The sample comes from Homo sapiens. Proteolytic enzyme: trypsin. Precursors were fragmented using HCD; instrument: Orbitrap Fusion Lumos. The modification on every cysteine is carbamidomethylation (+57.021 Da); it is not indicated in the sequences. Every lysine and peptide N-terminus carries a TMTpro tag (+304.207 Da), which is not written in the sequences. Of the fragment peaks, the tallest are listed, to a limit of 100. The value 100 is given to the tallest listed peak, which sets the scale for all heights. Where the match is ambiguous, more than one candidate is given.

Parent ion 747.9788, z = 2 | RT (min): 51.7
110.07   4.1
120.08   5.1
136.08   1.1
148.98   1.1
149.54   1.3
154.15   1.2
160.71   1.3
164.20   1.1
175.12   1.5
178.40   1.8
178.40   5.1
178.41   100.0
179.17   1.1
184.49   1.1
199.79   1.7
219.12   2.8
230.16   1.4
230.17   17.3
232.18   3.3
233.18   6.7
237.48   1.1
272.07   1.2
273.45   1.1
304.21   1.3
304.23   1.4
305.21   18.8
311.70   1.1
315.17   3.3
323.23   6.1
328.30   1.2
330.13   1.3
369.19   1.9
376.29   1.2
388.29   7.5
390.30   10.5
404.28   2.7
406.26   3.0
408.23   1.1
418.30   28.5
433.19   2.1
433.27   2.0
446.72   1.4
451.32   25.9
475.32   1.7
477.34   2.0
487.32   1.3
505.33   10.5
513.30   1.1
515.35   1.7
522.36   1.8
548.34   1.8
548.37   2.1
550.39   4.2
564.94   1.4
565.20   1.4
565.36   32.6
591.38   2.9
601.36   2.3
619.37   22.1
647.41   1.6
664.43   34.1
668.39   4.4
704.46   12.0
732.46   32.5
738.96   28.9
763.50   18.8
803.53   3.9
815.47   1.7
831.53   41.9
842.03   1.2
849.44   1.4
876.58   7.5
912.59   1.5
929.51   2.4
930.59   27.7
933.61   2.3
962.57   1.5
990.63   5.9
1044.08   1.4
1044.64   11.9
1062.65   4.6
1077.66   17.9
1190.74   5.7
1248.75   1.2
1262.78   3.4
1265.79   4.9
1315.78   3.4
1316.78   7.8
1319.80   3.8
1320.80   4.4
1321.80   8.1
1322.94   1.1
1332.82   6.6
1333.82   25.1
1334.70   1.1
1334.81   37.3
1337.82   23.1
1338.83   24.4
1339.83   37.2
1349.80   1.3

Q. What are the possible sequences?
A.
- LSNLVVNK - 99%

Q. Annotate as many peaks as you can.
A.
ion	m/z
whole tag	305.21
internal SNL	315.17
a1	390.30
b1	418.30
y1	451.32
a2	477.34
b2-H2O	487.32
b2	505.33
y2-NH3	548.34
y2	565.36
a3	591.38
b3-H2O	601.36
b3	619.37
y3-NH3	647.41
y3	664.43
a4	704.46
b4	732.46
y4	763.50
a5	803.53
b5	831.53
y5	876.58
b6-H2O	912.59
b6	930.59
y6	990.63
b7	1044.64
y7	1077.66

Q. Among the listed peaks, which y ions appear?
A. y1, y2, y3, y4, y5, y6 and y7.